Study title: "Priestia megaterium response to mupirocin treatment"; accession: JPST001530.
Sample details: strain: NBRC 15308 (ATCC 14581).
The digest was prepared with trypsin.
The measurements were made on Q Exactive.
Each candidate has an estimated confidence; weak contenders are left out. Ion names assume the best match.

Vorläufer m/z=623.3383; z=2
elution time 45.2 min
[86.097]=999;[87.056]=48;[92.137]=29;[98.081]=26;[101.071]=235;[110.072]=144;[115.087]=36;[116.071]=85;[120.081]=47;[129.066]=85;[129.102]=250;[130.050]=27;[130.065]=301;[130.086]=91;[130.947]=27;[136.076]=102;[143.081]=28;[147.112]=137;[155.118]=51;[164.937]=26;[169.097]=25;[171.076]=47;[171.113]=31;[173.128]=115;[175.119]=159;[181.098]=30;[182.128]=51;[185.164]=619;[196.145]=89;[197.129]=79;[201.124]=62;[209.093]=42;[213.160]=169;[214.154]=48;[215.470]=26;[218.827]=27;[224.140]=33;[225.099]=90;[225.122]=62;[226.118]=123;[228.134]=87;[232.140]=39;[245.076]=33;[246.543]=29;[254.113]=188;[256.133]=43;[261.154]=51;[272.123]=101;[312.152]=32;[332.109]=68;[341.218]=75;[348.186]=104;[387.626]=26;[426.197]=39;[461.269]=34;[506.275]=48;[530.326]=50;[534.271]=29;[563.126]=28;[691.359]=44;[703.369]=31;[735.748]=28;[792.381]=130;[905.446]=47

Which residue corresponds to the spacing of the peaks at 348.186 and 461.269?
The separation is 113.083, consistent with leucine or isoleucine (L/I) at residue mass 113.084.

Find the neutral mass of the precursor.
Applying (m/z − 1.00728) × 2 yields 1244.662 Da.

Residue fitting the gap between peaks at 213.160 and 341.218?
The difference is 128.058, which corresponds to glutamine (Q), residue mass 128.059.

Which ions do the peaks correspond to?
147.11	y1 +K
261.15	y2 +N
348.19	y3 +S
461.27	y4 +L
792.38	y7 +SDE
905.45	y8 +L
213.16	b2 +IV
341.22	b3 +Q
129.10	y1-H2O
130.09	y1-NH3
185.16	a2
173.13	int. LS-CO
201.12	int. LS
228.13	int. VQ
245.08	int. DE
332.11	int. SDE
86.10	imm(L/I)
87.06	imm(N)
101.07	imm(Q)

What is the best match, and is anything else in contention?
IVQLSDELSNK
Est. probability: 99%

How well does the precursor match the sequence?
Calc. m/z 623.3379, error +0.7 ppm.

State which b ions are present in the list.
b2 and b3.

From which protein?
DNA mismatch repair protein MutL (mutL, A0A0B6AKD4), residues 4 to 14.

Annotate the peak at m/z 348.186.
For m/z 348.186, the assignment is y3: the last 3 residues (SNK), charge 1+.